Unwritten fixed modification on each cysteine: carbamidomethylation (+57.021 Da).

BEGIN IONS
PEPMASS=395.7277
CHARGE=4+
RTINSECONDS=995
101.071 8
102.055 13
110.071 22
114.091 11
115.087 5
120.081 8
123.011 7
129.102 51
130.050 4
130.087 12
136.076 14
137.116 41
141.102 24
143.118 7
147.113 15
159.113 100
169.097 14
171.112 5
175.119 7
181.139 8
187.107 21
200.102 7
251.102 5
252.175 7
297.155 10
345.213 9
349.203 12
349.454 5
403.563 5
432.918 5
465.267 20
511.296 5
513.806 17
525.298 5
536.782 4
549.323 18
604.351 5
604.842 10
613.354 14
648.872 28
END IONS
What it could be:
- SVPAQAPKRTQAPTK: 0.99
Error: -1.6 ppm
Cleavages seen: 7 of 14
Source protein: Large ribosomal subunit protein eL29 (RPL29, P47914)
Order taken from the database: S1-V2, P7-A12, P13-T14
Fragment assignments: 159.113 = a2+, 129.102 = y1-H2O+, 648.872 = y12++, 187.107 = b2+, 465.267 = y13+++, 549.323 = y10++, 513.806 = y9++, 147.113 = y1+, 169.097 = b2-H2O+, 613.354 = y11++, 130.087 = y1-NH3+, 349.203 = y13++++, 297.155 = internal PAQ, 604.842 = y11-NH3++, 345.213 = y3+, 101.071 = immonium Q, 200.102 = internal AQ, 349.454 = y13++++ 13C, 604.351 = y11-H2O++, 432.918 = y12+++

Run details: The sample was sourced from Homo sapiens. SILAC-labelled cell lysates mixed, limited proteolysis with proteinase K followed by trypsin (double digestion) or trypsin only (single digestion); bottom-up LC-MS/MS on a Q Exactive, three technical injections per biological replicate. Sample conditions: material: cell lysate; method: SILAC, Q Exactive; silac pair: MCF-10A vs MCF-7. Peptides were fragmented with HCD.